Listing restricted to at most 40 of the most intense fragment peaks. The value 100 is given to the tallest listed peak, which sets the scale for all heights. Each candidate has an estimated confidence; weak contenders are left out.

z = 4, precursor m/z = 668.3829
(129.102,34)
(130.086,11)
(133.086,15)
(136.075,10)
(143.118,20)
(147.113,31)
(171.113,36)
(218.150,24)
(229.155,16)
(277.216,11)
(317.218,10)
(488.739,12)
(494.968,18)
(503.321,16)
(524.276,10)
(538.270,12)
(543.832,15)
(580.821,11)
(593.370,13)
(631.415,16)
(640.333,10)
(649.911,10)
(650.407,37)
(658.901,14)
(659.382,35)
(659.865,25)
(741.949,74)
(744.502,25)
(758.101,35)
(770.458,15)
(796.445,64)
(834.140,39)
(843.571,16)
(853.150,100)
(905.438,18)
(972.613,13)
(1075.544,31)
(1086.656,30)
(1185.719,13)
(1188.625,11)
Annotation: y1 +K (147.113); y2 +A (218.150); y3 +V (317.218); y5 +SV (503.321); y6 +K (631.415); y7 +L (744.502); y8 +V (843.571); y9 +E (972.613); y10 +N (1086.656); y10(2+) (543.832); y11 +V (1185.719); y11(2+) (593.370); y12(2+) +I (649.911); y14(2+) +PS (741.949); y14(3+) (494.968); y20(3+) (758.101); y21(3+) +D (796.445); y22(3+) +L (834.140); y23(3+) +G (853.150); b2 +LG (171.113); b8(2+) (488.739); b9 +V (1075.544); b9(2+) (538.270); b10 +L (1188.625); y1-18 (129.102); y1-17 (130.086); a2 (143.118); int(PSIVNE) (640.333); immonium Y (136.075)
Proposed sequence: LGLDYEERVLPSIVNEVLKSVVAK, 0.99
Molecular formula: C121H204N30O37 | Calculated monoisotopic mass: 2669.5004 Da | Precursor mass error: +0.8 ppm | Explained intensity: 78% | Bond coverage: 18 of 23 | Species: Homo sapiens | Measured neutral mass: 2669.502 Da | Order taken from the database: Y5-R8, P11-S12, S20-V21

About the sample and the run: Sampled organism(s): Homo sapiens. Sample conditions: material: cultured breast cancer cells. Enzymatic digestion was performed using trypsin. The data were collected using HCD fragmentation.